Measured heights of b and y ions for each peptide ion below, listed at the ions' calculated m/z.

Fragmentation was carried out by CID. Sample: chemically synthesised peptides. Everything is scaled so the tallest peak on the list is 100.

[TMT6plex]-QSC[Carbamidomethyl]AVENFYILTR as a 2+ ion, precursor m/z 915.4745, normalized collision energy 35
276.167 | 3.0 = y2;
358.229 | 36.0 = b1;
389.251 | 12.0 = y3;
445.261 | 15.0 = b2;
502.335 | 11.0 = y4;
577.814 | 14.0 = y9^2;
605.291 | 26.0 = b3;
665.398 | 21.0 = y5;
676.329 | 48.0 = b4;
693.348 | 1.0 = y11^2;
736.864 | 2.0 = y12^2;
775.397 | 61.0 = b5;
812.466 | 16.0 = y6;
904.440 | 35.0 = b6;
926.509 | 55.0 = y7;
1018.482 | 33.0 = b7;
1055.552 | 58.0 = y8;
1154.620 | 35.0 = y9;
1165.551 | 39.0 = b8;
1225.658 | 37.0 = y10;
1328.614 | 41.0 = b9;
1385.688 | 32.0 = y11;
1441.698 | 37.0 = b10;
1472.720 | 100.0 = y12;
1554.782 | 17.0 = b11;
1655.830 | 19.0 = b12

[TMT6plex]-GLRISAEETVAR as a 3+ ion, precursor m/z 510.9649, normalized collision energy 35
173.116 | 2.0 = y3^2;
175.119 | 20.0 = y1;
246.156 | 7.0 = y2;
278.692 | 22.0 = b3^2;
287.192 | 3.0 = b1;
288.161 | 1.0 = y5^2;
335.234 | 3.0 = b4^2;
345.224 | 6.0 = y3;
378.750 | 11.0 = b5^2;
388.201 | 2.0 = y7^2;
400.276 | 13.0 = b2;
414.269 | 7.0 = b6^2;
446.272 | 38.0 = y4;
478.790 | 47.0 = b7^2;
488.259 | 11.0 = y9^2;
543.311 | 52.0 = b8^2;
556.377 | 3.0 = b3;
566.309 | 4.0 = y10^2;
575.315 | 34.0 = y5;
593.835 | 81.0 = b9^2;
622.852 | 16.0 = y11^2;
643.369 | 60.0 = b10^2;
669.461 | 5.0 = b4;
678.888 | 100.0 = b11^2;
704.357 | 22.0 = y6;
775.394 | 13.0 = y7;
827.530 | 1.0 = b6;
862.427 | 12.0 = y8;
975.511 | 8.0 = y9;
1186.663 | 2.0 = b9

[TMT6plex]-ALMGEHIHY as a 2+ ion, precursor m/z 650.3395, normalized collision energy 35
301.207 | 10.0 = b1;
319.140 | 28.0 = y2;
414.291 | 2.0 = b2;
432.224 | 4.0 = y3;
434.731 | 21.0 = b6^2;
491.273 | 12.0 = b7^2;
559.803 | 100.0 = b8^2;
569.283 | 18.0 = y4;
602.353 | 2.0 = b4;
731.396 | 11.0 = b5;
755.347 | 2.0 = y6;
868.455 | 27.0 = b6;
886.388 | 2.0 = y7;
981.539 | 61.0 = b7;
999.472 | 2.0 = y8

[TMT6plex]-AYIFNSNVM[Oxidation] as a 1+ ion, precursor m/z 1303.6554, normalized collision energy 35
464.271 | 8.0 = b2;
577.355 | 16.0 = b3;
724.423 | 17.0 = b4;
727.308 | 1.0 = y6;
838.466 | 23.0 = b5;
925.498 | 15.0 = b6;
1003.455 | 2.0 = y8;
1039.541 | 41.0 = b7;
1138.609 | 100.0 = b8